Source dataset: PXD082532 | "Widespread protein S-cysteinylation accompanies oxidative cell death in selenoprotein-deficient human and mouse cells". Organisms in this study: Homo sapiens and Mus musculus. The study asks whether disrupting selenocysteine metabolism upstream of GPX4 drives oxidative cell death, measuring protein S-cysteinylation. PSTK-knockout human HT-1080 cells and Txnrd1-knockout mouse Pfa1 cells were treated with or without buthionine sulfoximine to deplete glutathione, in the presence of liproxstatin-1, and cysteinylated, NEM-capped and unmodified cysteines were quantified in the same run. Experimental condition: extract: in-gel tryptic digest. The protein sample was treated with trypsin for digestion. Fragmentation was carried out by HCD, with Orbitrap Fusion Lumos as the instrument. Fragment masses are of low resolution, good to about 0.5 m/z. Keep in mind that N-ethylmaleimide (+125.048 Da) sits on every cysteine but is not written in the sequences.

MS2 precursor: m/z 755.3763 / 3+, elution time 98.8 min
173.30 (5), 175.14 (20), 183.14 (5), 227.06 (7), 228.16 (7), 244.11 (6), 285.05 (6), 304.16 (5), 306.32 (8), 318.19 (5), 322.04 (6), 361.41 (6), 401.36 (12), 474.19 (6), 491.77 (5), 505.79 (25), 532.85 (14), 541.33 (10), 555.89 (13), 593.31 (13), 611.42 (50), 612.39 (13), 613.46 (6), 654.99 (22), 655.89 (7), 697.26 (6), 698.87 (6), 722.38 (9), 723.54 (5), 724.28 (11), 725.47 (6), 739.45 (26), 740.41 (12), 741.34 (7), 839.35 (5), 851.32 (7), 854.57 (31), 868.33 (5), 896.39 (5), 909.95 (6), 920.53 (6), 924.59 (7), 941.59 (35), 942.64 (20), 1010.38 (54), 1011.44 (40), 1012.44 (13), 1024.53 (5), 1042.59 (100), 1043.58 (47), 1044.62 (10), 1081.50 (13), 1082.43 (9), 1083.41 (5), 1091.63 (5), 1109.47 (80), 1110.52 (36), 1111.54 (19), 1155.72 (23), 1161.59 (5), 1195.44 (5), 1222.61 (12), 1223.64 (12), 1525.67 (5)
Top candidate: CNLHMN(+0.98)GNVITSDQPILLR
Probability: 95%
Modifications: deamidation on N6 | Precursor error: -0.8 ppm | Bond coverage: 13 of 18 | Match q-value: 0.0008 | Measured neutral mass: 2263.107 Da
Fragment annotation: 175.14: y1 | 401.36: y3 | 611.42: y5 | 306.32: y5(2+) | 739.45: y6 | 854.57: y7 | 941.59: y8 | 1042.59: y9 | 1155.72: y10 | 593.31: b4 | 724.28: b5 | 839.35: b6 | 896.39: b7 | 1010.38: b8 | 505.79: b8(2+) | 1109.47: b9 | 1222.61: b10 | 1525.67: b13 | 722.38: y6-NH3 | 924.59: y8-NH3 | 1024.53: y9-H2O | 868.33: a7 | 1081.50: a9 | 612.39: y5 13C | 723.54: y6-NH3 13C | 725.47: b5 13C | 740.41: y6 13C | 942.64: y8 13C | 1011.44: b8 13C | 1043.58: y9 13C | 1110.52: b9 13C